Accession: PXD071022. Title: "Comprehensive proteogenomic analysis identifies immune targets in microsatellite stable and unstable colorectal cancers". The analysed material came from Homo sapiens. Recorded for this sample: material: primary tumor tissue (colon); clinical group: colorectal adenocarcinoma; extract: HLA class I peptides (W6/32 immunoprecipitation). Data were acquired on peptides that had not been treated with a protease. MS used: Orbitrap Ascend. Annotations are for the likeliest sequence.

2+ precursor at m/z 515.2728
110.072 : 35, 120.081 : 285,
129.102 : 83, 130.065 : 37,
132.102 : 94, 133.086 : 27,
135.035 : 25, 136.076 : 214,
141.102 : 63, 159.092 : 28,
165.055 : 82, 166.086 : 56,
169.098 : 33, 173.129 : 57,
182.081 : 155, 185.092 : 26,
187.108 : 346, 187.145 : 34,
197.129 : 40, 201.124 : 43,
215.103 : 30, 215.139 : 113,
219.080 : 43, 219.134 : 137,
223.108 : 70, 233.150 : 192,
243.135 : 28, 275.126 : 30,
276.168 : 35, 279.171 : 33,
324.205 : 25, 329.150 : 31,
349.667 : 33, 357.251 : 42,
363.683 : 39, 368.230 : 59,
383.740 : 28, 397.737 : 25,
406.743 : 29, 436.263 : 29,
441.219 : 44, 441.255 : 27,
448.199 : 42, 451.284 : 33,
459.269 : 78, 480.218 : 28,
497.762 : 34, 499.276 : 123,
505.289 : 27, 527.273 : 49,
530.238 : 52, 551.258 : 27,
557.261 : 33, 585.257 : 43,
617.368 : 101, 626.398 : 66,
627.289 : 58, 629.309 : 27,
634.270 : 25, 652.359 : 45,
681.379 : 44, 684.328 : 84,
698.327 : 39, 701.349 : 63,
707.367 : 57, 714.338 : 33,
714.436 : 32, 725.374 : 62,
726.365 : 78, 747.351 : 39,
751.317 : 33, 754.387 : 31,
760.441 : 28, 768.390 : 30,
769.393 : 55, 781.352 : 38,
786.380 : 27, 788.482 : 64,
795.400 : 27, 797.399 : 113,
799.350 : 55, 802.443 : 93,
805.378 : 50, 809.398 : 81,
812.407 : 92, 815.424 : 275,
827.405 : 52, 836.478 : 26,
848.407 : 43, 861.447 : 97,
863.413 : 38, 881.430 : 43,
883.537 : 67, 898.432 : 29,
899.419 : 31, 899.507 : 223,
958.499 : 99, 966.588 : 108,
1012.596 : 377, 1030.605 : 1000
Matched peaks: [(120.08, "imm(F)"), (233.15, "y2"), (215.14, "y2-H2O"), (797.40, "b8"), (958.50, "y9"), (861.45, "y8"), (132.10, "y1"), (141.10, "a2"), (698.33, "b7"), (110.07, "imm(H)"), (169.10, "b2"), (349.67, "b7++"), (551.26, "b6")]
Candidate: APSSAHFVTL
Reliability: 99%
Other candidates: none in contention
Calculated monoisotopic mass: 1028.5291 Da
Precursor error: +1.9 ppm
Intensity explained: 16%
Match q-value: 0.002
Source protein: Poly [ADP-ribose] polymerase 2 (PARP2, Q9UGN5)
Residues: 522-531
Measured neutral mass: 1028.531 Da